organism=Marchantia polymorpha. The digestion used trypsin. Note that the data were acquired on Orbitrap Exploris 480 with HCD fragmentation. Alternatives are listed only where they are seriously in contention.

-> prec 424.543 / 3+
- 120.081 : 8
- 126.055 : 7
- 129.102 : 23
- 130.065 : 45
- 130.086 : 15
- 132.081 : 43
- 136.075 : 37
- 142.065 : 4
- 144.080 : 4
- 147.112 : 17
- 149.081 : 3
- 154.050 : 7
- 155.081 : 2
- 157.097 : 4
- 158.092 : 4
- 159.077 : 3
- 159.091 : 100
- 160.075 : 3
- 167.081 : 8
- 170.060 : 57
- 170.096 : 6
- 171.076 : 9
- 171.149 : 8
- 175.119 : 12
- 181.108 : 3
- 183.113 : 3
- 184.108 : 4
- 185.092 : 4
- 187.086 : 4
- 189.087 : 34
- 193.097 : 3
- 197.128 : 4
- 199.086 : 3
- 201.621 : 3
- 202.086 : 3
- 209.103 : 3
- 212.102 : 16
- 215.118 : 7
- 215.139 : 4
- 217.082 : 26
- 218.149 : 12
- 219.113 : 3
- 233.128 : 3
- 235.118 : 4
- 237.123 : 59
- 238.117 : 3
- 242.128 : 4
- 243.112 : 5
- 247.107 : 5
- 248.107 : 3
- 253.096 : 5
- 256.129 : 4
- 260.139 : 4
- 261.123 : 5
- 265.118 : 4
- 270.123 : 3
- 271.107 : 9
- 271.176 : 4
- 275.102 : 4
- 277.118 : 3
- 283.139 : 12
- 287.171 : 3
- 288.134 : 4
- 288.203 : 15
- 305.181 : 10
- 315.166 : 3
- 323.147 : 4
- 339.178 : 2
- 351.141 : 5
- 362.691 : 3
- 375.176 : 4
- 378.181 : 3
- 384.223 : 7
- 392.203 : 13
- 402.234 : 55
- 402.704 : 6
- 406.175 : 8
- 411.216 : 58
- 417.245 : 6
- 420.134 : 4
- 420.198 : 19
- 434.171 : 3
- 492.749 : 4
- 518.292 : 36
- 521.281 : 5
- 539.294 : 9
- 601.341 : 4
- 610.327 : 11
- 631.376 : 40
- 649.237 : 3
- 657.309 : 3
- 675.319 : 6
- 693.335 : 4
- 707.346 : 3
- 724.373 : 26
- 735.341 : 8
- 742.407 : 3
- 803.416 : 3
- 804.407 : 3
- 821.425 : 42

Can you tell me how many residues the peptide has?
Number of residues: 11.

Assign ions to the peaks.
129.102 (y1-18) | 130.086 (y1-17) | 136.075 (imm(Y)) | 147.112 (y1) | 159.091 (imm(W)) | 201.621 (y4^2+) | 218.149 (y2) | 238.117 (int(PSA-18)) | 256.129 (int(PSA)) | 260.139 (a2) | 270.123 (b2-18) | 283.139 (int(PNA)) | 287.171 (y3-18) | 288.134 (b2) | 305.181 (y3) | 323.147 (int(NAH)) | 362.691 (y7^2+) | 384.223 (y4-18) | 402.234 (y4) | 402.704 (y8-17^2+) | 411.216 (y8^2+) | 420.198 (int(PNAH)) | 492.749 (y9^2+) | 521.281 (y5-18) | 539.294 (y5) | 610.327 (y6) | 707.346 (y7-17) | 724.373 (y7) | 803.416 (y8-18) | 821.425 (y8)

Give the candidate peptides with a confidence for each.
WTYPNAHPSAK
Confidence in the match: very strong

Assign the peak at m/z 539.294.
The signal at m/z 539.294 corresponds to y5, namely the last 5 residues (HPSAK), charge 1+.